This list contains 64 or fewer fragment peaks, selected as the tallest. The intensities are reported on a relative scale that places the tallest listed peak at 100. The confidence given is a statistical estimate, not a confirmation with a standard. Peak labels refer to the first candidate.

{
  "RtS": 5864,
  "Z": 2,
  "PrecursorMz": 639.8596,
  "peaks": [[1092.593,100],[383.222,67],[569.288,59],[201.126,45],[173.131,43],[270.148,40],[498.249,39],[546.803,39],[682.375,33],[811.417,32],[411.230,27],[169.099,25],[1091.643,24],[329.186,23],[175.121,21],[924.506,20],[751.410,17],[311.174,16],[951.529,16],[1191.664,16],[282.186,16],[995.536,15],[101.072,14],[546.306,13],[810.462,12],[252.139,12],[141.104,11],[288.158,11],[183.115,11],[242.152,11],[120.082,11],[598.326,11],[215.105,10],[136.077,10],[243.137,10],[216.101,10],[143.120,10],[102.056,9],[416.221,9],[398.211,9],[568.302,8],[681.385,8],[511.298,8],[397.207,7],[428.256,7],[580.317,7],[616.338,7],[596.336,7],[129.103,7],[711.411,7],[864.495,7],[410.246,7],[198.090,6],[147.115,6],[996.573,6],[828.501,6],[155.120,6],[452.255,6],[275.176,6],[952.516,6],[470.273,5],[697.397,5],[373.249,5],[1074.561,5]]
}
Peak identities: 147.115 -> y_1, 275.176 -> y_2, 751.410 -> y_6, 864.495 -> y_7, 951.529 -> y_8, 215.105 -> b_2, 129.103 -> y_1-H2O, 101.072 -> immonium Q, 120.082 -> immonium F
Putative peptide: VDISLTDFIQK
Conf.: probable, 90%
Chemical formula: C58H95N13O19; Calculated mass: 1277.6867 Da; Bonds covered: 6 of 10; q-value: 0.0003; From protein: Lysine--tRNA ligase (KARS1, Q15046); Position in protein: 101-111; Species: Homo sapiens; Measured neutral mass: 1277.705 Da; Cleavage: one end was not made by the enzyme

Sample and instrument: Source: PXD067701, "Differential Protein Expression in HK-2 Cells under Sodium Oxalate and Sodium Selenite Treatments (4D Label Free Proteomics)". Sample organism: Homo sapiens. The sample: strain: HK-2; material: cells. Protein digestion was performed with trypsin. Data were collected with HCD fragmentation on Q Exactive.